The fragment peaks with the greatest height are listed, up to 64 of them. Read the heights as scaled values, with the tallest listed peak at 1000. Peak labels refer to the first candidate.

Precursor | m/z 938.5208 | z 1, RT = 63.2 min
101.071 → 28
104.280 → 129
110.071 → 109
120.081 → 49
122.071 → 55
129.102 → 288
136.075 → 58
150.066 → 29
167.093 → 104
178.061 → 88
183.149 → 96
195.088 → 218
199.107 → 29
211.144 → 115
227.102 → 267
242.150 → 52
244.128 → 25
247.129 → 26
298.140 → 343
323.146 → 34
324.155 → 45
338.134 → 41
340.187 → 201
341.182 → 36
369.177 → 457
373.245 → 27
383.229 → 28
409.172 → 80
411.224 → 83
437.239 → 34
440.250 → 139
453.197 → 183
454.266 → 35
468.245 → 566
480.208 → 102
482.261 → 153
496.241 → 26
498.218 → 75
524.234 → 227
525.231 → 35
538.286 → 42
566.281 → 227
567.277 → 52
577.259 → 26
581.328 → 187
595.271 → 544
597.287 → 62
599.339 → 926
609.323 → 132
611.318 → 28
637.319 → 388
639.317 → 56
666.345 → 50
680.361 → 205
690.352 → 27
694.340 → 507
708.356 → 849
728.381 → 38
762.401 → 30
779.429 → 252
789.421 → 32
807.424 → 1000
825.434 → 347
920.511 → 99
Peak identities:
a2	183.149
internal PE-CO	199.107
b2	211.144
internal PE	227.102
internal AAV	242.150
internal PEA	298.140
internal PEP	324.155
b3	340.187
internal PEAA	369.177
y4	373.245
b4	437.239
internal PEPE	453.197
internal PEAAV	468.245
internal PEPEA	524.234
a5	538.286
b5	566.281
y6-H2O	581.328
internal PEPEAA	595.271
y6	599.339
a6	609.323
b6	637.319
a7	680.361
b7	708.356
y7	728.381
a8	779.429
b8-H2O	789.421
b8	807.424
y8	825.434
precursor-H2O	920.511
Interpretation: IPEPEAAVL [high, 99%]
PTMs: none | Calculated monoisotopic mass: 937.5120 Da | Backbone bonds with an ion: 8 of 8 | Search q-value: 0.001 | Organism: Homo sapiens | Measured neutral mass: 937.514 Da

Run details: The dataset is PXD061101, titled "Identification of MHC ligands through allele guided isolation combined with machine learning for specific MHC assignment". The sample under study is from Homo sapiens. Sample conditions: strain: LP-1; material: cell line MHC class I immunopeptides; extract: sequential acetonitrile elution (mix). The peptides were measured without protease digestion. Acquisition details: instrument Q Exactive, fragmentation HCD.